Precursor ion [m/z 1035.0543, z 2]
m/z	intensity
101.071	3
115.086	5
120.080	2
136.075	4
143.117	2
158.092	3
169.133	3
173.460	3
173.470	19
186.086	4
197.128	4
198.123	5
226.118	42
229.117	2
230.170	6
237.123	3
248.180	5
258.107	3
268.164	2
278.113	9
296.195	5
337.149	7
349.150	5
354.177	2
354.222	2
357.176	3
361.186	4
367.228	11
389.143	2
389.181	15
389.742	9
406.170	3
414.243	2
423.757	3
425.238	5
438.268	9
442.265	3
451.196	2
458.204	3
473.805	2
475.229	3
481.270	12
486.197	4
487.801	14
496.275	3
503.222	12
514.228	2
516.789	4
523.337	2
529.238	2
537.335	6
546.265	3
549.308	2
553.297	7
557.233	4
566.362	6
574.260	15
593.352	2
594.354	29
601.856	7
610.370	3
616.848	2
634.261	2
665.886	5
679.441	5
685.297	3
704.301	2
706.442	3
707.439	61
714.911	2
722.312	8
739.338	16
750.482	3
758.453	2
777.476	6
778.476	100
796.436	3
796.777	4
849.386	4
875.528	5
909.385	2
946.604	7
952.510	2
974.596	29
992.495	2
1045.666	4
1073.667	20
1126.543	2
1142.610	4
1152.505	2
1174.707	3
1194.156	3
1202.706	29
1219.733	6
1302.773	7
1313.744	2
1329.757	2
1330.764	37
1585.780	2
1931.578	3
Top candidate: [+229.1629]-HNLIAPVVEQPQYNAF, probability 99%
Molecular formula: C93[13C]4H146N23[15N]O26 | Monoisotopic mass: 2068.0945 Da | Precursor mass error: -0.2 ppm | Protein match: NADP-dependent oxidoreductase domain-containing protein (CTHT_0073980, G0SI00) | Observed mass: 2068.094 Da | Specificity: one end was not made by the enzyme | Residues whose order the peaks leave open: P11-Q12, Y13-N14
Peak annotations:
* 101.071 = immonium Q
* 120.080 = immonium F
* 136.075 = immonium Y
* 158.092 = internal-NA-CO
* 169.133 = internal-PV-CO
* 186.086 = internal-NA
* 197.128 = internal-PV
* 198.123 = internal-QP-CO
* 226.118 = internal-QP
* 229.117 = internal-VE
* 230.170 = tag ion
* 237.123 = y2
* 258.107 = internal-EQ
* 268.164 = internal-APV
* 278.113 = internal-YN
* 296.195 = internal-PVV
* 349.150 = internal-YNA
* 354.177 = internal-QPQ
* 357.176 = internal-VEQ
* 367.228 = b1
* 389.181 = internal-PQY
* 406.170 = internal-QYN
* 425.238 = internal-PVVE
* 481.270 = b2
* 503.222 = internal-PQYN
* 514.228 = y4
* 537.335 = b8^2
* 553.297 = internal-PVVEQ
* 566.362 = a3
* 574.260 = internal-PQYNA
* 594.354 = b3
* 601.856 = b9^2
* 665.886 = b10^2
* 679.441 = a4
* 707.439 = b4
* 722.312 = y6-NH3
* 739.338 = y6
* 750.482 = a5
* 778.476 = b5
* 875.528 = b6
* 946.604 = a7
* 952.510 = b15^2
* 974.596 = b7
* 1045.666 = a8
* 1073.667 = b8
* 1174.707 = a9
* 1202.706 = b9
* 1302.773 = a10
* 1313.744 = b10-NH3
* 1330.764 = b10

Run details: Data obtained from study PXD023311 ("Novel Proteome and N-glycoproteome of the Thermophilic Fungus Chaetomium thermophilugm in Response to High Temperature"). Sample origin: Thermochaetoides thermophila. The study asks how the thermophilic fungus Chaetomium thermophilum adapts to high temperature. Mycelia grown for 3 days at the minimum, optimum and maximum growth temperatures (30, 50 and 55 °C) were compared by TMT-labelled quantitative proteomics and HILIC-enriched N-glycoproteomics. Digestion was done with trypsin. The peptide ions were fragmented by HCD; the mass spectrometer was Q Exactive Plus.